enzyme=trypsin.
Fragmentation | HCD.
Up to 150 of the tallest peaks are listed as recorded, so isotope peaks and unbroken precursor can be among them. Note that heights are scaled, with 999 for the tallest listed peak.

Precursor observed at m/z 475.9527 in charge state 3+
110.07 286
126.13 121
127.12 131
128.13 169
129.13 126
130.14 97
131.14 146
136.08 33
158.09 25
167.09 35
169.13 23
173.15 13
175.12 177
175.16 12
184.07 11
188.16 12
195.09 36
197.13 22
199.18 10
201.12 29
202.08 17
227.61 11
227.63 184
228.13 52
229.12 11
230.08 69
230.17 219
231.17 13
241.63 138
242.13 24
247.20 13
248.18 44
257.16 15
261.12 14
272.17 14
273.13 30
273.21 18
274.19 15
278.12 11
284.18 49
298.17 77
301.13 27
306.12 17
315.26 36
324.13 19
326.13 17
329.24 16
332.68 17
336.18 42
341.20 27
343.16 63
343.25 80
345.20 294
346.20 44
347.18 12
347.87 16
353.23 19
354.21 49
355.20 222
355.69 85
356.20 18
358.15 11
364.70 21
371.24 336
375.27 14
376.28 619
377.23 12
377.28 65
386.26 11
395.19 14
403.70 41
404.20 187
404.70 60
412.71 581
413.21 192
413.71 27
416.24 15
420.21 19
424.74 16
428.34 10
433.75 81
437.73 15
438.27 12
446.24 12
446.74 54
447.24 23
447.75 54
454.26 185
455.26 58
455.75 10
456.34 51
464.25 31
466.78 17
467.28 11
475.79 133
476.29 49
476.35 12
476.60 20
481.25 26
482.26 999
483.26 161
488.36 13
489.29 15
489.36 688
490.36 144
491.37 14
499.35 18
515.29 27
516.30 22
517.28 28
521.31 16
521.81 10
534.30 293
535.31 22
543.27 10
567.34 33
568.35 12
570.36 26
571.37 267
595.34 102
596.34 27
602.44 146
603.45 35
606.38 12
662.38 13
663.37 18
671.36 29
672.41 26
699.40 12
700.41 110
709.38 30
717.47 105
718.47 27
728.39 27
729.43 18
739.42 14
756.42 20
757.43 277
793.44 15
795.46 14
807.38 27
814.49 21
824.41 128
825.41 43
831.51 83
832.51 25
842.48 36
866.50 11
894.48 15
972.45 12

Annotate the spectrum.
y1+ 376.28
y2+ 489.36
y3+ 602.44
y4+ 717.47
y5+ 831.51
b1+ 345.20
b2+ 482.26
b2++ 241.63
b3+ 595.34
b3++ 298.17
b4+ 709.38
b4++ 355.20
b5+ 824.41
b5++ 412.71
y5-NH3+ 814.49
b2-H2O+ 464.25
b5-NH3+ 807.38
b5-H2O++ 403.70
b5-NH3++ 404.20
b7-NH3++ 517.28
a2+ 454.26
a3+ 567.34
int DI-CO 201.12
int ND-CO 202.08
int IN 228.13
int DI 229.12
int ND 230.08
int IND 343.16
imm(H) 110.07
intact tag 230.17
reporter ion 126.13
reporter ion 127.12
reporter ion 128.13
reporter ion 129.13
reporter ion 130.14
reporter ion 131.14
intact tag isotope 231.17
b2++ isotope 242.13
b1+ isotope 346.20
y1+ isotope 377.28
b5-NH3++ isotope 404.70
b5++ isotope 413.21
b5++ 2nd isotope 413.71
a2+ isotope 455.26
b2+ isotope 483.26
y2+ isotope 490.36
y2+ 2nd isotope 491.37
a3+ isotope 568.35
b3+ isotope 596.34
y3+ isotope 603.45
y4+ isotope 718.47
b5+ isotope 825.41
y5+ isotope 832.51

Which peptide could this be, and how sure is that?
  (+229.16)-DHINDIIK(+229.16)	very high